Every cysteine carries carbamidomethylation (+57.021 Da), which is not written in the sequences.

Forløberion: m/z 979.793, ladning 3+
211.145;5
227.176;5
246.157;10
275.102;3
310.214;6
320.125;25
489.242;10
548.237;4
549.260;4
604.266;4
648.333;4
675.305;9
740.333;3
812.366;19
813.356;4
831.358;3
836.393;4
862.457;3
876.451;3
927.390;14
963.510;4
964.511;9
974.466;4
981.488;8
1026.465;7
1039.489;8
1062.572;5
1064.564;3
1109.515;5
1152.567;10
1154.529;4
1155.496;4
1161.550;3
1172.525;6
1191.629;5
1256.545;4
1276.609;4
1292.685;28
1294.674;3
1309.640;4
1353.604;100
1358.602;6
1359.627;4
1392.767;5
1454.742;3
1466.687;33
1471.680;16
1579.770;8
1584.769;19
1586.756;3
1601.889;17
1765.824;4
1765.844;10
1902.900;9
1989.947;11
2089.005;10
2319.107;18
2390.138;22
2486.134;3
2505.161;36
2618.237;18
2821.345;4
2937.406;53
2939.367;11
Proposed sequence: DGFLDATEVSHWILPTEVDHADNEAR (prob. 99%)
Chemical formula: C128H189N35O45
Calculated monoisotopic mass: 2936.3577 Da
Backbone bonds with an ion: 21 of 25
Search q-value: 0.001
Protein's organism: Danio rerio
Measured neutral mass: 2936.357 Da
Stretches of unproven order: D1-F3, N23-E24, A25-R26
Marked peaks:
211.145;5 = int. LP
227.176;5 = int. IL
246.157;10 = y2+
275.102;3 = unknown
310.214;6 = unknown
320.125;25 = b3+
489.242;10 = y4+
548.237;4 = b5+
549.260;4 = unknown
604.266;4 = y5+
648.333;4 = unknown
675.305;9 = y6+
740.333;3 = unknown
812.366;19 = y7+
813.356;4 = unknown
831.358;3 = b8-H2O+
836.393;4 = unknown
862.457;3 = unknown
876.451;3 = unknown
927.390;14 = y8+
963.510;4 = unknown
964.511;9 = unknown
974.466;4 = unknown
981.488;8 = unknown
1026.465;7 = y9+
1039.489;8 = unknown
1062.572;5 = unknown
1064.564;3 = unknown
1109.515;5 = y19++
1152.567;10 = unknown
1154.529;4 = b11-H2O+
1155.496;4 = y10+
1161.550;3 = unknown
1172.525;6 = b11+
1191.629;5 = unknown
1256.545;4 = y11+
1276.609;4 = unknown
1292.685;28 = unknown
1294.674;3 = unknown
1309.640;4 = y23++
1353.604;100 = y12+
1358.602;6 = b12+
1359.627;4 = unknown
1392.767;5 = unknown
1454.742;3 = unknown
1466.687;33 = y13+
1471.680;16 = b13+
1579.770;8 = y14+
1584.769;19 = b14+
1586.756;3 = unknown
1601.889;17 = unknown
1765.824;4 = unknown
1765.844;10 = y15+
1902.900;9 = y16+
1989.947;11 = y17+
2089.005;10 = y18+
2319.107;18 = y20+
2390.138;22 = y21+
2486.134;3 = unknown
2505.161;36 = y22+
2618.237;18 = y23+
2821.345;4 = unknown
2937.406;53 = unknown
2939.367;11 = unknown

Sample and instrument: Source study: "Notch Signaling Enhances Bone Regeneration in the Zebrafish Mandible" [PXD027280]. The specimen is from Danio rerio. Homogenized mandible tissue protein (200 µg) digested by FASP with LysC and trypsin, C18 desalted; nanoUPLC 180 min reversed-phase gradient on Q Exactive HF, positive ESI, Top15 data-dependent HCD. Experimental condition: material: regenerating mandible tissue. Protein digestion was performed with trypsin. Instrument: Q Exactive HF. Note that fragments of known charge are reported as if singly charged.